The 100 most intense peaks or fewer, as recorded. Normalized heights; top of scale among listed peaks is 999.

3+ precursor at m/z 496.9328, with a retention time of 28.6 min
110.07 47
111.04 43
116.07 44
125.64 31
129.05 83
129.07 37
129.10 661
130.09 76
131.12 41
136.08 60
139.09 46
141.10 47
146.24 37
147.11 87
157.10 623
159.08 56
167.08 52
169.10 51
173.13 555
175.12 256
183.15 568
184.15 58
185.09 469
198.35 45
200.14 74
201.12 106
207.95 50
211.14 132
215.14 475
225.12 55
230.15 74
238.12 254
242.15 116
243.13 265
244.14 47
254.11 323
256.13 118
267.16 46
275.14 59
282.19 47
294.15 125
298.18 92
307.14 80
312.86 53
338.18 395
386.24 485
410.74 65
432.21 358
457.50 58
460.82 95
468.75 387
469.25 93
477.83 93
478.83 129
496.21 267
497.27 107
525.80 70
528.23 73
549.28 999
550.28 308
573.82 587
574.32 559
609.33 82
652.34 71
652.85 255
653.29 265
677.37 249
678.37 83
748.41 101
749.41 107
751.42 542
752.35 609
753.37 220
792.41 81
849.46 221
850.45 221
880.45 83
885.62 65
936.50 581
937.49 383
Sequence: SPSAPISTAKPNYR (confident, 99%)
Modified residues: none
Chemical formula: C65H105N19O21
Matched intensity: 43%
Bonds covered: 10 of 13
Source protein: Pro-interleukin-16 (IL16, Q14005)
Organism: Homo sapiens
Precursor neutral mass: 1487.777 Da
Fragment assignments: 175.12: y1 +R; 338.18: y2 +Y; 549.28: y4 +PN; 275.14: y4++; 677.37: y5 +K; 748.41: y6 +A; 849.46: y7 +T; 936.50: y8 +S; 468.75: y8++; 573.82: y10++ +PI; 609.33: y11++ +A; 652.85: y12++ +S; 185.09: b2 +SP; 167.08: b2-H2O; 254.11: b3-H2O; 157.10: a2; 238.12: internal-PSA-H2O; 256.13: internal-PSA; 298.18: internal-PIS; 136.08: immonium Y; 469.25: y8++ isotope; 574.32: y10++ isotope; 678.37: y5 isotope

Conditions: Organism: Homo sapiens. Which fragmentation method? HCD.